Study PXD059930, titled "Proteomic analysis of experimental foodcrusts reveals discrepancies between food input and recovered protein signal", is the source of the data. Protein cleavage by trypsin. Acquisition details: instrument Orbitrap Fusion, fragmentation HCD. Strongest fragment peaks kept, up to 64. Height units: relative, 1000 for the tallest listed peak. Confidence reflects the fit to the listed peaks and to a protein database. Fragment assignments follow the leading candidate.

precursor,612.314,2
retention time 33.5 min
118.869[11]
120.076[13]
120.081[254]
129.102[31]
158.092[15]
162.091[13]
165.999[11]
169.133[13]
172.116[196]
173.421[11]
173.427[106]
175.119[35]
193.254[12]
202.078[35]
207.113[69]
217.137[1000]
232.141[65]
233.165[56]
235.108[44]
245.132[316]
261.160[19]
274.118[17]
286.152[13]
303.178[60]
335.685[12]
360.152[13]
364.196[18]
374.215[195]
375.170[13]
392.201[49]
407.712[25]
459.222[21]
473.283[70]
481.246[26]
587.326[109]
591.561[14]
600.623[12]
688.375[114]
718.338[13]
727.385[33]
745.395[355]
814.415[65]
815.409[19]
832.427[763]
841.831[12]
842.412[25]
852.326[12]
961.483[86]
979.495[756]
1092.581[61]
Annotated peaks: 175.119: y1, 232.141: y2, 303.178: y3, 374.215: y4, 473.283: y5, 587.326: y6, 688.375: y7, 745.395: y8, 832.427: y9, 979.495: y10, 1092.581: y11, 245.132: b2, 392.201: b3, 158.092: y1-17, 286.152: y3-17, 335.685: y7-18(2+), 727.385: y8-18, 364.196: y8-18(2+), 814.415: y9-18, 815.409: y9-17, 407.712: y9-18(2+), 961.483: y10-18, 481.246: y10-18(2+), 217.137: a2, 207.113: internal FS-28, 233.165: internal LF-28, 235.108: internal FS, 261.160: internal LF, 360.152: internal SGTN, 120.081: imm. F
Peptide matches:
#1 MLFSGTNVAAGR, 0.99
Elemental formula: C52H86N16O16S
Explained intensity: 89%
Bond coverage: 11 of 11
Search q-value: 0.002
Source protein: Calcium-transporting ATPase (atp2a1l, A0A1S3NFL1)
Protein positions: 207-218
Taxon: Salmo salar
Observed mass: 1222.613 Da
Residues whose order the peaks leave open: none